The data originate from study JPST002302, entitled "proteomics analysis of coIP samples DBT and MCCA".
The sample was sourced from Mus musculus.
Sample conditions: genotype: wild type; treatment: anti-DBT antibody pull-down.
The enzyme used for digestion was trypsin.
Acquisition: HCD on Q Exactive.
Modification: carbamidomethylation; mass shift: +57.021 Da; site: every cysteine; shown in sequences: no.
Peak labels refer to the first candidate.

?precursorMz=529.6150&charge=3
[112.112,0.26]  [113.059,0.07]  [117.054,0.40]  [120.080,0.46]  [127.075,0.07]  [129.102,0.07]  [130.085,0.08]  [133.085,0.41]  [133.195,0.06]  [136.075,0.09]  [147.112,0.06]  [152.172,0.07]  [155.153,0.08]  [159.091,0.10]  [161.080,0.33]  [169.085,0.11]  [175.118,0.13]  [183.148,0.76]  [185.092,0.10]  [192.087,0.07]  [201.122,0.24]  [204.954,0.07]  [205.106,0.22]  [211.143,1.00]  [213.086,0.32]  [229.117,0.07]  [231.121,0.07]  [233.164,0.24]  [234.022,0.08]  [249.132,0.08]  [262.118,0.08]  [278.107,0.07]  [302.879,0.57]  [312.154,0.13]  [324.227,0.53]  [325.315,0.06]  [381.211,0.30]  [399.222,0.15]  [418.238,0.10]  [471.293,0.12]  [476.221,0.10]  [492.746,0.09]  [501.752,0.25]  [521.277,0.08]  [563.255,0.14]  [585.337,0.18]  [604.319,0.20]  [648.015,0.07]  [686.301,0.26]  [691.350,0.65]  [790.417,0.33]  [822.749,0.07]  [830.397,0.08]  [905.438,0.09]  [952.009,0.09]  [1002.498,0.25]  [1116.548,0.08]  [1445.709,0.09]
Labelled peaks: 147.112 -> y1 +K | 418.238 -> y3 +DR | 604.319 -> y4 +W | 691.350 -> y5 +S | 790.417 -> y6 +V | 905.438 -> y7 +D | 1002.498 -> y8 +P | 501.752 -> y8^2 | 1116.548 -> y9 +N | 211.143 -> b2 +(+26.02)-LA | 324.227 -> b3 +L | 471.293 -> b4 +F | 585.337 -> b5 +N | 129.102 -> y1-18 | 130.085 -> y1-17 | 492.746 -> y8-18^2 | 112.112 -> a1 | 183.148 -> a2 | 185.092 -> PD-28 internal | 213.086 -> PD internal | 262.118 -> FN internal | 312.154 -> PDV internal | 120.080 -> Imm-F | 159.091 -> Imm-W
Candidates, best first:
1. (+26.02)-LALFNPDVSWDRK, high
Mass error: -1.3 ppm; Cleavages seen: 10 of 12; Protein match: Cytochrome c oxidase subunit NDUFA4 (Ndufa4, Q62425); Residues: 36-48; Species: Mus musculus; Precursor neutral mass: 1585.823 Da; Order not fixed by the main ion series: L1-A2, D11-R12